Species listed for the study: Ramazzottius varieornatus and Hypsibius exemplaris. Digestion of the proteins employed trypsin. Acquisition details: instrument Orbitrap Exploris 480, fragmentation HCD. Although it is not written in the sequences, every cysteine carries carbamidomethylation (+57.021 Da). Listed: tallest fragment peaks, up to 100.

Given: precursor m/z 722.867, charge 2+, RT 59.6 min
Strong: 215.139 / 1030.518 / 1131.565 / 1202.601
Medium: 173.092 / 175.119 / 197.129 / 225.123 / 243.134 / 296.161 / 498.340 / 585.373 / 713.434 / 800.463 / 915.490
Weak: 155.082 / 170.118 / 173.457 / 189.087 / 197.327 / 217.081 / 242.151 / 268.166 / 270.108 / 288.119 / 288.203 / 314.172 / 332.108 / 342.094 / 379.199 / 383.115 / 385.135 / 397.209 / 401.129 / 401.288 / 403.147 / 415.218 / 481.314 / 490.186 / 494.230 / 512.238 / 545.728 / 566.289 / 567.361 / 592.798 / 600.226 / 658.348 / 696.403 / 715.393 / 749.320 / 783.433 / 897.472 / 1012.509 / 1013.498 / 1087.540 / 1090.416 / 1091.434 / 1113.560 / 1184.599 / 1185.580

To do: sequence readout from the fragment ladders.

Converting the precursor at m/z 722.867 (2+) to neutral mass gives 1443.719 Da.

With water plus a proton (19.018) as the starting point, the y ladder from the C-terminus reads:
y1 175.119: +156.101 = R
y2 288.203: +113.084 = L/I
y3 401.288: +113.085 = L/I
y4 498.340: +97.052 = P
y5 585.373: +87.033 = S
y6 713.434: +128.061 = Q
y7 800.463: +87.029 = S
y8 915.490: +115.027 = D
y9 1030.518: +115.028 = D
y10 1131.565: +101.047 = T
y11 1202.601: +71.036 = A
Mass difference, last y ion to MH+: 242.13 = tentatively E + L/I, or K + N, order unknown

b-ion ladder, read starting at the N-terminus, from a single proton (1.007):
b2 243.134: +242.127 = tentatively E + L/I, or K + N, order unknown
b3 314.172: +71.038 = A
b4 415.218: +101.046 = T

That gives {242.127}ATDDSQSPLLR; these steps do not settle the rest. Read L as L or I.

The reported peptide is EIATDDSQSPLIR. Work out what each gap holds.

242.127 = EI (calculated 242.127)
Calculated mass 1443.721 Da; observed 1443.719 Da.

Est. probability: 99%
Peak identities: int AT-H2O = 155.082 | int AT = 173.092 | y1 = 175.119 | int TD-CO = 189.087 | a2 = 215.139 | int TD = 217.081 | b2-H2O = 225.123 | b2 = 243.134 | int ATD-H2O = 270.108 | int ATD = 288.119 | y2 = 288.203 | b3-H2O = 296.161 | b3 = 314.172 | int TDD = 332.108 | b4-H2O = 397.209 | y3 = 401.288 | int ATDD = 403.147 | b4 = 415.218 | y4-NH3 = 481.314 | y4 = 498.340 | b5-H2O = 512.238 | y10²⁺ = 566.289 | y5-H2O = 567.361 | y5 = 585.373 | y11-H2O²⁺ = 592.798 | y12²⁺ = 658.348 | y6-NH3 = 696.403 | y6 = 713.434 | y7-NH3 = 783.433 | y7 = 800.463 | y8-H2O = 897.472 | y8 = 915.490 | y9-H2O = 1012.509 | y9-NH3 = 1013.498 | y9 = 1030.518 | y10-H2O = 1113.560 | y10 = 1131.565 | y11-H2O = 1184.599 | y11-NH3 = 1185.580 | y11 = 1202.601